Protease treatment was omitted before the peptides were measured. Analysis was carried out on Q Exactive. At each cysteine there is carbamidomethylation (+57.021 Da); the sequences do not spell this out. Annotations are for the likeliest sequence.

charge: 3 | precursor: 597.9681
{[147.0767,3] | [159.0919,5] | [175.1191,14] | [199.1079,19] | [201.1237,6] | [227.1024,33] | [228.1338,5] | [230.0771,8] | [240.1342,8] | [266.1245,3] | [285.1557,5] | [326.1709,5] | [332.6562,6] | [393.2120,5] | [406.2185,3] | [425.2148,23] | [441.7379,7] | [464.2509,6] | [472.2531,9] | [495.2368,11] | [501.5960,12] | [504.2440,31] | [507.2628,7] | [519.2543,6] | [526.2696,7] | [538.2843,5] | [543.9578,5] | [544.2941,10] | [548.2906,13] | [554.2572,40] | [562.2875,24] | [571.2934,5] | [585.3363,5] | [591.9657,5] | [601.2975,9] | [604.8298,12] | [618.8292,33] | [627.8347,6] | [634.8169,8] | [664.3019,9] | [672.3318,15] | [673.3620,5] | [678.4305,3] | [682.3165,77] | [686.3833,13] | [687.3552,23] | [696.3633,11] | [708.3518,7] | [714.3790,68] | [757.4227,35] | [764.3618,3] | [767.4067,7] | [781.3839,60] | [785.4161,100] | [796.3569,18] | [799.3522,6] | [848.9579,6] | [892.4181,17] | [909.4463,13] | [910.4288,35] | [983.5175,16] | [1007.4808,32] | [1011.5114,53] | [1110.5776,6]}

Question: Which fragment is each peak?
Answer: {"785.4161": "b7", "682.3165": "y5", "714.3790": "b6", "781.3839": "y6", "1011.5114": "b9", "554.2572": "y4", "910.4288": "y7", "757.4227": "a7", "227.1024": "int(PE)", "1007.4808": "y8", "504.2440": "y8^2", "425.2148": "y3", "199.1079": "int(PE-CO)", "892.4181": "y7-H2O", "983.5175": "a9", "175.1191": "y1", "686.3833": "a6", "495.2368": "y8-H2O^2", "696.3633": "b6-H2O", "472.2531": "b4", "664.3019": "y5-H2O", "767.4067": "b7-H2O", "441.7379": "b8^2", "1110.5776": "b10", "332.6562": "y5-H2O^2", "201.1237": "b2", "228.1338": "int(VQ)", "393.2120": "b7^2", "591.9657": "parent-H2O^3", "585.3363": "b5", "326.1709": "int(PEV)", "764.3618": "y6-NH3"}

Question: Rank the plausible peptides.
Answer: LSRDLEAPEVQESYR
Assignment confidence: confident
Alternatives: nothing close

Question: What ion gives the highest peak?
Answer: The identity of the m/z 785.4161 peak is b7: the first 7 residues (LSRDLEA), charge 1+.

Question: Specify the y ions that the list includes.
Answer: y1, y3, y4, y5, y6, y7 and y8.